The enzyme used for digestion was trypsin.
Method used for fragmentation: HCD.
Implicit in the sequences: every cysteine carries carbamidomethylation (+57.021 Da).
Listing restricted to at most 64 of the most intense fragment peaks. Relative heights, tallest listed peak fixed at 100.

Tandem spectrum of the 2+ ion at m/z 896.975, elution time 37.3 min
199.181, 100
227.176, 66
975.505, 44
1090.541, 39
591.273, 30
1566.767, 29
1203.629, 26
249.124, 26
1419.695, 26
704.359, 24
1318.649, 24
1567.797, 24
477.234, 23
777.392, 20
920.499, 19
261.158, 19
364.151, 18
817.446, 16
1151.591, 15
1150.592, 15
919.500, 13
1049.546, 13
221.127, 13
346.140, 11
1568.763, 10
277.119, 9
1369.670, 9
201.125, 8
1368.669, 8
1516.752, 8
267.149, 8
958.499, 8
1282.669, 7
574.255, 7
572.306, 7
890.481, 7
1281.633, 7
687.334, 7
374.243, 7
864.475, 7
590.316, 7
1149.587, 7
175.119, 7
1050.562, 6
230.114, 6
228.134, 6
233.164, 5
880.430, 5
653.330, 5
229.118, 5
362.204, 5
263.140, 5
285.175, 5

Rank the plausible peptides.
{"IIFTDLDGTLLNSENK": 0.99}

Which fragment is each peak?
a2+ 199.181
b2+ 227.176
y9+ 975.505
y10+ 1090.541
y5+ 591.273
y14+ 1566.767
y11+ 1203.629
internal-FT 249.124
y13+ 1419.695
y6+ 704.359
y12+ 1318.649
y4+ 477.234
y2+ 261.158
internal-FTD 364.151
y7+ 817.446
internal-FT-CO 221.127
internal-FTD-H2O 346.140
internal-DL-CO 201.125
b9-H2O+ 958.499
y5-NH3+ 574.255
b5-H2O+ 572.306
y6-NH3+ 687.334
b3+ 374.243
b5+ 590.316
internal-LN 228.134
internal-DL 229.118

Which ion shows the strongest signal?
That peak, m/z 199.181, is a2+: the first 2 residues (II), charge 1+, minus CO.

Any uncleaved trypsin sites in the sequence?
None present.

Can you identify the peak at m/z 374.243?
m/z 374.243: b3+, the first 3 residues (IIF), charge 1+.

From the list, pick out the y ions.
y2, y4, y5, y6, y7, y9, y10, y11, y12, y13 and y14.